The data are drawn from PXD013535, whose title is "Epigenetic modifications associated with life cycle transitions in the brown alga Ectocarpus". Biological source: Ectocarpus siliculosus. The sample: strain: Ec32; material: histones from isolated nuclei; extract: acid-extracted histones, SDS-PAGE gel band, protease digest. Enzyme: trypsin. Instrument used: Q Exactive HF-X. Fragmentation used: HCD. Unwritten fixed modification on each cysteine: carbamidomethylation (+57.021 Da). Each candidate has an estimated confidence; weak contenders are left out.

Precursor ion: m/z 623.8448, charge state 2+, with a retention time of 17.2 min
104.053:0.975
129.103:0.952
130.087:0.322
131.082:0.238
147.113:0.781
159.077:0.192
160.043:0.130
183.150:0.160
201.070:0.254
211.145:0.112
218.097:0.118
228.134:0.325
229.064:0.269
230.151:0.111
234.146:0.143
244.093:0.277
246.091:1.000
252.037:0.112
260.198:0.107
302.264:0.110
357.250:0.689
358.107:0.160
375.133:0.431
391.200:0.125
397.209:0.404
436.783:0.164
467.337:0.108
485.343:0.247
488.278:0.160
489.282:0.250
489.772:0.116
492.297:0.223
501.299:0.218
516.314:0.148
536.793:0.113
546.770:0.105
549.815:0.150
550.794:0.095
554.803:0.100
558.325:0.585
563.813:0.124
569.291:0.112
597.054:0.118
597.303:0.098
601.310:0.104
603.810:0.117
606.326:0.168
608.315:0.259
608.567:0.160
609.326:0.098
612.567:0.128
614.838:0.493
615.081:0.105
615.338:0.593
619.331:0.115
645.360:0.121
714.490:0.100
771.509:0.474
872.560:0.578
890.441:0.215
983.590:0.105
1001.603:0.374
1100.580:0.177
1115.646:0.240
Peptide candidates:
1. MNETGTKKPIK (near certain, 99%)
Elemental formula: C53H95N15O17S
Precursor mass error: -0.0 ppm
Explained intensity: 73%
Taxon: Ectocarpus siliculosus
Observed mass: 1245.675 Da
Residues the ladder does not order: T6-K7
Annotated peaks:
  147.113 y1
  260.198 y2
  357.250 y3
  485.343 y4
  714.490 y6
  771.509 y7
  872.560 y8
  436.783 y8^2+
  1001.603 y9
  501.299 y9^2+
  1115.646 y10
  558.325 y10^2+
  246.091 b2
  375.133 b3
  890.441 b8
  1100.580 b10
  550.794 b10^2+
  129.103 y1-H2O
  130.087 y1-NH3
  467.337 y4-H2O
  983.590 y9-H2O
  492.297 y9-H2O^2+
  549.815 y10-NH3^2+
  229.064 b2-NH3
  358.107 b3-NH3
  218.097 a2
  614.838 precursor-H2O^2+
  615.338 precursor-NH3^2+
  131.082 internal-TG-CO
  159.077 internal-TG
  183.150 internal-PI-CO
  211.145 internal-PI
  230.151 internal-TK
  244.093 internal-NE
  104.053 imm. M